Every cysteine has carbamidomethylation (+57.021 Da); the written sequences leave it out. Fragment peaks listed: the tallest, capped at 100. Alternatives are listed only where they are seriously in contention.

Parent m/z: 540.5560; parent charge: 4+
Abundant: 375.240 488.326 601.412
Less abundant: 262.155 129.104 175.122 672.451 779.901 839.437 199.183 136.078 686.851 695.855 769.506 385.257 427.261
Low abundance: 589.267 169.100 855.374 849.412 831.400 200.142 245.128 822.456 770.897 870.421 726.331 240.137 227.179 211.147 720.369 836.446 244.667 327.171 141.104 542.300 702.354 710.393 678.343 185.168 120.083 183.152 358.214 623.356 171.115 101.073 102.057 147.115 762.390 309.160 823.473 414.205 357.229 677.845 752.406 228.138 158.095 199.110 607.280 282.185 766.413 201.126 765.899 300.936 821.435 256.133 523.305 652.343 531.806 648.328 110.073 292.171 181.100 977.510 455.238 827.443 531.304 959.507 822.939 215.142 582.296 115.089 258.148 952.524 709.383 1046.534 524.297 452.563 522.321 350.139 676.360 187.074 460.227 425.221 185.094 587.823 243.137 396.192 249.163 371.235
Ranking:
#1 EGYKELEKPTQSPALILSR - 99%
Molecular formula: C96H159N25O31 | Theoretical neutral mass: 2158.1634 Da | Explained intensity: 72% | Bonds covered: 14 of 18 | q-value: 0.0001 | Protein match: Bacteriocin immunity protein (BTBSAS_260014, A0A2X0S7H9) | Protein positions: 40-58 | Measured neutral mass: 2158.195 Da | Order taken from the database: E1-G2, K4-E5, P9-Q11
Fragment matches:
ion	m/z
y1	175.122
y2	262.155
y3	375.240
y4	488.326
y4^2+	244.667
y5	601.412
y6	672.451
y7	769.506
y7^2+	385.257
b2	187.074
b3	350.139
b5	607.280
b6	720.369
b7	849.412
b8	977.510
b11^2+	652.343
b12^2+	695.855
b14^2+	779.901
b15^2+	836.446
y1-NH3	158.095
y2-NH3	245.128
y3-H2O	357.229
y3-NH3	358.214
b4-H2O	460.227
b5-H2O	589.267
b6-H2O	702.354
b7-H2O	831.400
b12-H2O^2+	686.851
b14-H2O^2+	770.897
b15-H2O^2+	827.443
a1	102.057
internal PA-CO	141.104
internal PA	169.100
internal PT-CO	171.115
internal PT-H2O	181.100
internal SP	185.094
internal PT	199.110
internal LI-CO	199.183
internal LS	201.126
internal EL-CO	215.142
internal LI	227.179
internal KE-H2O	240.137
internal EL	243.137
internal SPA	256.133
internal KE	258.148
internal PAL	282.185
internal YK	292.171
internal PTQ-H2O	309.160
internal PTQ	327.171
internal KEL	371.235
internal PTQS	414.205
internal PTQSPA	582.296
Imm-Q	101.073
Imm-Y	136.078

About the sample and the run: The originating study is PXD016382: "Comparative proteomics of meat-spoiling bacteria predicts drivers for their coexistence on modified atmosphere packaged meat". Sample conditions: material: bacterial cells; medium: meat simulation medium; time: exponential growth phase. Enzymatic digestion was performed using trypsin. Spectra were acquired by HCD fragmentation; the instrument was Q Exactive HF-X.